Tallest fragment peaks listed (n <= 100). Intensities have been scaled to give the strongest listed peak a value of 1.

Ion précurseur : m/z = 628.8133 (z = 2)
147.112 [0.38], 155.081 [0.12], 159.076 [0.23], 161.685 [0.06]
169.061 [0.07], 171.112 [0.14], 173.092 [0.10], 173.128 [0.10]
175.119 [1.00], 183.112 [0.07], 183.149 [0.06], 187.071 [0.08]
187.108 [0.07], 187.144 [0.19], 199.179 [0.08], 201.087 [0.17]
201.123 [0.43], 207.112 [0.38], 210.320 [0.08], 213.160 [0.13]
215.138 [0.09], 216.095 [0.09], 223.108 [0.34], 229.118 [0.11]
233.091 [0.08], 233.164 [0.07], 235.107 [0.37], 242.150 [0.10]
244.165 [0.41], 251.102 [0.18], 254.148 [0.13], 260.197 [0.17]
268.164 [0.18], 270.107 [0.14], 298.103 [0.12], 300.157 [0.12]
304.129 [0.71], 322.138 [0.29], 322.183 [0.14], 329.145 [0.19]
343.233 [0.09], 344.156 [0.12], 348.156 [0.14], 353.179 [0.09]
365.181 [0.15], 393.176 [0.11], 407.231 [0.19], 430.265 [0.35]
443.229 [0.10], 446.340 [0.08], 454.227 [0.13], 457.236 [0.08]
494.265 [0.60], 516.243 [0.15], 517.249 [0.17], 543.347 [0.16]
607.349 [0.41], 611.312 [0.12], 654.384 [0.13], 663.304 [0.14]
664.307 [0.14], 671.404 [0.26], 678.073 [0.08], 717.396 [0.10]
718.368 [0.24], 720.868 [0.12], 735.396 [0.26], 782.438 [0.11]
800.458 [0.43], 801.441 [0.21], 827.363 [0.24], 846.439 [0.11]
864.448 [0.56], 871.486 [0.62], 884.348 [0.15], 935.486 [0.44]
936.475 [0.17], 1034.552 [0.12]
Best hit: ASYAEQLSM(ox)LK - secure, 99%
Modifications: oxidation on M9
Theoretical neutral mass: 1255.6118 Da
Precursor mass error: +0.2 ppm
Intensity explained: 42%
Bonds covered: 9 of 10
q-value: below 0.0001
Source protein: Nuclear mitotic apparatus protein 1 (NUMA1, Q14980)
Position in protein: 1431-1441
Protein's organism: Homo sapiens
Precursor neutral mass: 1255.612 Da
Stretches of unproven order: A1-S2
Assignments: 147.112 [y1]; 159.076 [b2]; 260.197 [y2]; 304.129 [b3-H2O]; 322.138 [b3]; 329.145 [internal AEQ]; 343.233 [y3-CH4SO]; 348.156 [internal LSM(ox)]; 365.181 [a4]; 393.176 [b4]; 407.231 [y3]; 430.265 [y4-CH4SO]; 494.265 [y4]; 543.347 [y5-CH4SO]; 607.349 [y5]; 671.404 [y6-CH4SO]; 717.396 [y6-H2O]; 735.396 [y6]; 846.439 [y7-H2O]; 864.448 [y7]; 871.486 [y8-CH4SO]; 935.486 [y8]; 1034.552 [y9-CH4SO]

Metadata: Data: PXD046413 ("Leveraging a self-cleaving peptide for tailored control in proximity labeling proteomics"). Source organism: Homo sapiens. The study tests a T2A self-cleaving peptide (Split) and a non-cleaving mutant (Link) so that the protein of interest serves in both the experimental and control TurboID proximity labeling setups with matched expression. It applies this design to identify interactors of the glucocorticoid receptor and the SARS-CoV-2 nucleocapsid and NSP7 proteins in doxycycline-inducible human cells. Sample details: material: cells; extract: streptavidin pull-down of biotinylated proteins. The protein sample was treated with trypsin for digestion. The mass spectrometer used for acquisition was Q Exactive HF. Peaks come from MaxQuant's processed lists, in which most multiply charged fragments are given as 1+.